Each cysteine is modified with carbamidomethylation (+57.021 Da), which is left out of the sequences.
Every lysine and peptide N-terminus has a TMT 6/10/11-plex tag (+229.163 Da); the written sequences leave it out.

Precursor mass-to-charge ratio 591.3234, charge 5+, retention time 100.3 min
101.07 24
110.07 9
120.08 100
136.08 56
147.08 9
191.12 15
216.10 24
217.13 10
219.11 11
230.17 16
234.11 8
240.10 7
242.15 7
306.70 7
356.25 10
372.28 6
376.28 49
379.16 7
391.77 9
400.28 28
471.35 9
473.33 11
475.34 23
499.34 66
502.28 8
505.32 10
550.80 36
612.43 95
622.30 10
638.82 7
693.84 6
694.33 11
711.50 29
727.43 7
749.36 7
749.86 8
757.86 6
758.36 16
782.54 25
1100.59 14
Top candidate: none found
Measured neutral mass: 2951.581 Da

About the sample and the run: Sample origin: Canis lupus. Sample conditions: material: serum. The sample was digested using trypsin. Recorded on Q Exactive.